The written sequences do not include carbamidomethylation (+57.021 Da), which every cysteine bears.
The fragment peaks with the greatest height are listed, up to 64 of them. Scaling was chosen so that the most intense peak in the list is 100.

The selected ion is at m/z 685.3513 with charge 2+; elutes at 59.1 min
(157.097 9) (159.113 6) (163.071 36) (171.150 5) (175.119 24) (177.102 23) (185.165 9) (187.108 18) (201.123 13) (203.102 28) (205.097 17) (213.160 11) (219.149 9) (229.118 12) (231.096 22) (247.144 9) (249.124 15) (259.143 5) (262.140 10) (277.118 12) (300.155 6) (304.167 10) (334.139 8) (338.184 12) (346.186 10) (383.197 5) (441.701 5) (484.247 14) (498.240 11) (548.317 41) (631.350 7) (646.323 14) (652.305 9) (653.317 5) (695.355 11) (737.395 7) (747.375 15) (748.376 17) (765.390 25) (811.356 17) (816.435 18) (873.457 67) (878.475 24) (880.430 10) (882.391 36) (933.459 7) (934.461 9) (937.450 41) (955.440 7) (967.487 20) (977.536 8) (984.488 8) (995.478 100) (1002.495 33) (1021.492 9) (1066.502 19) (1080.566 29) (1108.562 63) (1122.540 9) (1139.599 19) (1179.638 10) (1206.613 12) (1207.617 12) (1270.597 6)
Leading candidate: TEPDRPDAIIVSG (prob. 0.99)
Mods: none
Monoisotopic mass: 1368.6885 Da
Explained intensity: 39%
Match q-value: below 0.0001
Neutral mass: 1368.688 Da
Order taken from the database: T1-E2, P3-D7, S12-G13
Annotation: 995.478 b9+; 1108.562 b10+; 882.391 b8+; 163.071 y2+; 1080.566 a10+; 203.102 a2+; 231.096 b2+; 967.487 a9+; 1139.599 y11+; 811.356 b7+; 1207.617 b11+; 498.240 b9++; 262.140 y3+; 1179.638 a11+; 652.305 PDRPDA internal; 300.155 a3+; 441.701 b8++
Probably mixed in: VGFEGGQM(+15.99)PLYR, charge 2, m/z 685.33; its peaks: 157.097 b2+; 175.119 y1+; 304.167 b3+; 338.184 y2+; 548.317 y4+; 695.355 y5+; 880.430 y7+; 937.450 y8+; 1066.502 y9+

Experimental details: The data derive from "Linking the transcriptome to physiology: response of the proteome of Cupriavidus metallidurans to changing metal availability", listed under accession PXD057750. The sample was taken from Cupriavidus metallidurans CH34. Conditions of this sample: medium: Tris-buffered mineral salt medium with sodium gluconate. The peptides come from proteins digested with trypsin. Instrument: Orbitrap Exploris 480; fragmentation: HCD.